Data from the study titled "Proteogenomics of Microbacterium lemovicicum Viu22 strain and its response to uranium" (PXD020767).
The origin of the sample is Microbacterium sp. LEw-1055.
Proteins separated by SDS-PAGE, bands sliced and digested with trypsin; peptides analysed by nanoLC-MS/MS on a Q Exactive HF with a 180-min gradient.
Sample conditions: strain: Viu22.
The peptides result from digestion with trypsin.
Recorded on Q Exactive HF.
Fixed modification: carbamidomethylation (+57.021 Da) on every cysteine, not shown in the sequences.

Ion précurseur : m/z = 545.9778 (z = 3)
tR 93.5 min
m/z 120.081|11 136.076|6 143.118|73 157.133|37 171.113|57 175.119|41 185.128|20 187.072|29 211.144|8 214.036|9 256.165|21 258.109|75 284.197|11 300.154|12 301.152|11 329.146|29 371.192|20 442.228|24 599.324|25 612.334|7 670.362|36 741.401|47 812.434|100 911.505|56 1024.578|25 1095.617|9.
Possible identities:
1) VAIADAALVAAASLSHR, firm
Cleavages seen: 10 of 16 | Measured neutral mass: 1634.912 Da
Fragment matches: 143.118 [a2] | 157.133 [int(AI-CO)] | 171.113 [b2] | 175.119 [y1] | 185.128 [int(AI)] | 187.072 [int(AD)] | 256.165 [int(AIA)] | 258.109 [int(ADA)] | 284.197 [b3] | 300.154 [int(IAD)] | 301.152 [int(AAAS)] | 329.146 [int(ADAA)] | 371.192 [int(AIAD)] | 599.324 [y5] | 612.334 [b7] | 670.362 [y6] | 741.401 [y7] | 812.434 [y8] | 911.505 [y9] | 1024.578 [y10] | 1095.617 [y11]